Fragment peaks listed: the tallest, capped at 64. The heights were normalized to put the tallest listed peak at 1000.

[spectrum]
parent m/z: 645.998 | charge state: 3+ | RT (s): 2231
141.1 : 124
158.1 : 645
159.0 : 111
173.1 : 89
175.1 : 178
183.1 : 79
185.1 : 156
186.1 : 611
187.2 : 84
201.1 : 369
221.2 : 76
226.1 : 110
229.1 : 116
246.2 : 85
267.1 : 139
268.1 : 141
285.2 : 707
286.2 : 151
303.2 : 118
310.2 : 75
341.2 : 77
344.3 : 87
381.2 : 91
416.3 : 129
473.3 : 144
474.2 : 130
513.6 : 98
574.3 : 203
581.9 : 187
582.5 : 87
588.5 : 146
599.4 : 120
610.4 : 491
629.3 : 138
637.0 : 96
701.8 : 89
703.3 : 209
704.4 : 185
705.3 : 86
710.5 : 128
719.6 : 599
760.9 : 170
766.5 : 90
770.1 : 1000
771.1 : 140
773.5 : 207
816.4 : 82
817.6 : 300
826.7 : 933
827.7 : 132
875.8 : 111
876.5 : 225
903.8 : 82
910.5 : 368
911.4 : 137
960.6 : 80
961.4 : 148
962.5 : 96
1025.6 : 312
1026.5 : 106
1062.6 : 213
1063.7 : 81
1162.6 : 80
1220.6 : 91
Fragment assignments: y1 +R 175.1, y2 +A 246.2, y3 +G 303.2, y4 +L 416.3, y6 +SA 574.3, y8 +QA 773.5, y9 +H 910.5, y10 +D 1025.6, y11 +H 1162.6, y11++ 581.9, y12++ +G 610.4, y14++ +FA 719.6, y15++ +T 770.1, y16++ +L 826.7, y17++ +V 875.8, b2 +NA 186.1, b3 +V 285.2, b11++ 582.5, b16++ 817.6, y2-NH3 229.1, y14-H2O++ 710.5, b3-H2O 267.1, b3-NH3 268.1, b4-NH3 381.2, a2 158.1, b15++ or y15-H2O++ 760.9
Call: NAVLTFAGHDHQASALGAR
Confidence: 99%
Modifications: none | Formula: C83H130N28O26 | Bond coverage: 14 of 18 | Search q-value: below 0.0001 | Neutral mass: 1934.972 Da

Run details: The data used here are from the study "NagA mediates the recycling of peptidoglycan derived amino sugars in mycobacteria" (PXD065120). The sample derives from Mycolicibacterium smegmatis. Cells grown in 7H9 to OD600 0.8, lysed by lysozyme, bead-beating and sonication; proteins run briefly on SDS-PAGE, in-gel trypsin digestion; nanoLC on Orbitrap Fusion, HCD, label-free. Conditions of this sample: material: whole cells; medium: Middlebrook 7H9; time: mid-exponential phase (OD600 0.8); genotype: wild type. Digest: trypsin. These spectra were measured on Orbitrap Fusion. Fragment tolerance: 0.5 m/z.